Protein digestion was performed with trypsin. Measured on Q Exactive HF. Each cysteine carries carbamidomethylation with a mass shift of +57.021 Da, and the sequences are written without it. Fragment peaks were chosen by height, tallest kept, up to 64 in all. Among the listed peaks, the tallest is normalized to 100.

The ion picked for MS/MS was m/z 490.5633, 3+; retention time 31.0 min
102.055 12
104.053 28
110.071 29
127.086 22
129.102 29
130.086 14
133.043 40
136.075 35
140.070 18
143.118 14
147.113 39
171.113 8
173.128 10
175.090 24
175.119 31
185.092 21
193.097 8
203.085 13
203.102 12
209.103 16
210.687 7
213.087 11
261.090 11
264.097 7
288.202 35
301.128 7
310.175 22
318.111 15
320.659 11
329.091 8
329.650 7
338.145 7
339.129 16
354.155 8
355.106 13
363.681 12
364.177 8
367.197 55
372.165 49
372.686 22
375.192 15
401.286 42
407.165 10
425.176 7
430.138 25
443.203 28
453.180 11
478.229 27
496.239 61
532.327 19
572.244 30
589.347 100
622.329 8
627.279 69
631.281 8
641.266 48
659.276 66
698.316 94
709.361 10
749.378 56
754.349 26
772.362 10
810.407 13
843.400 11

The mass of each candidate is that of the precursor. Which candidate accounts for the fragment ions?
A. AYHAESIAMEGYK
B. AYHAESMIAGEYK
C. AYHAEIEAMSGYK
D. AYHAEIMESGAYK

Choice A (AYHAESIAMEGYK). Ion matches (b and y): 12 for A, 7 for B, 6 for C and 5 for D.

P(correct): 99%
Fragment ions:
* 147.113 = y1
* 310.175 = y2
* 367.197 = y3
* 496.239 = y4
* 627.279 = y5
* 698.316 = y6
* 372.165 = b3
* 443.203 = b4
* 572.244 = b5
* 659.276 = b6
* 772.362 = b7
* 843.400 = b8
* 129.102 = y1-18
* 130.086 = y1-17
* 478.229 = y4-18
* 354.155 = b3-18
* 641.266 = b6-18
* 754.349 = b7-18
* 631.281 = a6
* 175.090 = int(AM-28)
* 203.085 = int(AM)
* 209.103 = int(HA)
* 261.090 = int(ME)
* 301.128 = int(YH)
* 318.111 = int(MEG)
* 338.145 = int(HAE)
* 425.176 = int(HAES)
* 102.055 = E immonium
* 104.053 = M immonium
* 110.071 = H immonium
* 136.075 = Y immonium
Another precursor seems to contribute: ETCGMILR (2+, m/z 490.24): y1 175.119, y2 288.202, y3 401.286, y4 532.327, y5 589.347, y6 749.378